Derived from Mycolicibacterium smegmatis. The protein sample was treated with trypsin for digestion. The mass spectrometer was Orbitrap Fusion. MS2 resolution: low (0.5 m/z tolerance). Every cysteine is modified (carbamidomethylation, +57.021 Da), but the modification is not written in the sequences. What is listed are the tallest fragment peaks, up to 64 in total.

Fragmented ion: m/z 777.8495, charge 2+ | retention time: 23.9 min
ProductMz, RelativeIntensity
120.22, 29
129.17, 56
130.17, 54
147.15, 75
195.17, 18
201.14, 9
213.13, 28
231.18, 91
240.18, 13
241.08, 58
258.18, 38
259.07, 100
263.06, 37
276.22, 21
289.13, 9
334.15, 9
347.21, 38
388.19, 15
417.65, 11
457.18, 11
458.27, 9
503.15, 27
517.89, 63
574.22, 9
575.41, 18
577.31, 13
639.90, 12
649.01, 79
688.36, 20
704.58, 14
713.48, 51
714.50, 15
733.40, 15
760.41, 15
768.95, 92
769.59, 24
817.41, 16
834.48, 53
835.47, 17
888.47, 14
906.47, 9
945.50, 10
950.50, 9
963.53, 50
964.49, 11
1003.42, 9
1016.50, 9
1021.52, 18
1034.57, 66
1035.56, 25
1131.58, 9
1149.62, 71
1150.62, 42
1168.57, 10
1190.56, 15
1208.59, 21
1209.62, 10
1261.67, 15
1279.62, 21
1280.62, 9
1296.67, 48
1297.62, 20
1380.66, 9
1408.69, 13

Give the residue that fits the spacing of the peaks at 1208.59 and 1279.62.
Observed difference: 71.03. Matching residue: alanine (A). Residue mass: 71.04.

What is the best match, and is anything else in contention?
EEFDAETRTEAEK
Probability: 99%

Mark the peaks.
[(259.07, "b2"), (768.95, "prec-18^2"), (231.18, "a2"), (649.01, "y11^2"), (147.15, "y1"), (1149.62, "y10"), (1034.57, "y9"), (517.89, "y9^2"), (241.08, "b2-18"), (129.17, "y1-18"), (834.48, "y7"), (713.48, "y12^2"), (963.53, "y8"), (1296.67, "y11"), (1150.62, "y10 iso1"), (258.18, "y2-18"), (347.21, "y3"), (120.22, "immonium F"), (503.15, "b4-18"), (1035.56, "y9 iso1"), (1279.62, "b11"), (1208.59, "b10"), (276.22, "y2"), (1297.62, "y11 iso1"), (575.41, "y10^2"), (835.47, "y7 iso1"), (817.41, "y7-17"), (1190.56, "b10-18"), (733.40, "y6"), (1261.67, "b11-18"), (388.19, "b3-18"), (577.31, "y5"), (1408.69, "b12"), (964.49, "y8 iso1"), (1209.62, "b10 iso1"), (945.50, "y8-18"), (574.22, "b5-18"), (1280.62, "b11 iso1"), (1380.66, "a12"), (950.50, "a8"), (1131.58, "y10-18")]

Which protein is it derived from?
Trigger factor (tig, A0R199), residues 337 to 349.